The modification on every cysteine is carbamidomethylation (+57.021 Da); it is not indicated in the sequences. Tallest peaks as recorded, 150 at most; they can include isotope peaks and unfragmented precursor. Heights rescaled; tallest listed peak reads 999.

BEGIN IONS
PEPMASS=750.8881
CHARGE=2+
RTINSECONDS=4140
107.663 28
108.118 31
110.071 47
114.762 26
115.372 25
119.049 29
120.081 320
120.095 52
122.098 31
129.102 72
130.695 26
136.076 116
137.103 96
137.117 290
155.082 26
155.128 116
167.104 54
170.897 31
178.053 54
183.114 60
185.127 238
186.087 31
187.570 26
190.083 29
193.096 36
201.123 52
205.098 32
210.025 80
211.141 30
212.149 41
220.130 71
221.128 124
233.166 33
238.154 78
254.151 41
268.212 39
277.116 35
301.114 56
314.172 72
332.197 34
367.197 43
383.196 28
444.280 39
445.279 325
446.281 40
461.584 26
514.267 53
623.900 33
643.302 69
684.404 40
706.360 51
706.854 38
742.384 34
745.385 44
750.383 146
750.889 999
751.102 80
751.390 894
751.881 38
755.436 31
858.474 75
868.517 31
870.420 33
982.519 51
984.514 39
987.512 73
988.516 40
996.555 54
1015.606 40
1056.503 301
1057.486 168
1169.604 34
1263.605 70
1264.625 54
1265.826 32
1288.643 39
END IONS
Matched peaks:
imm(F) 120.081
y1+ 185.127
internal-NA 186.087
b2-NH3+ 221.128
b2+ 238.154
internal-NAD 301.114
y2+ 332.197
y3+ 445.279
y3+ isotope 446.281
b4+ 514.267
b5+ 643.302
y11-H2O++ 706.360
parent-NH3++ 742.384
y6+ 745.385
parent++ 750.889
parent++ isotope 751.390
y7+ 858.474
b7+ 870.420
y8+ 987.512
y8+ isotope 988.516
b9+ 1056.503
b10+ 1169.604
y10+ 1263.605
First choice: AR[+10.0083]FEELNADLFR[+10.0083]
Match confidence: 99%
Molecular formula: C54[13C]12H101N11[15N]8O20
Theoretical neutral mass: 1499.7636 Da
Error: -1.3 ppm
Share of listed intensity explained: 58%
Cleavages seen: 8 of 11

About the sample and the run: The sample was sourced from Homo sapiens. Experimental condition: strain: HEK293; material: cells; extract: streptavidin pulldown; silac mix: light naive cells vs heavy SBP-tagged eIF4A1-expressing cells. The proteins had been digested by trypsin. MS used: Q Exactive.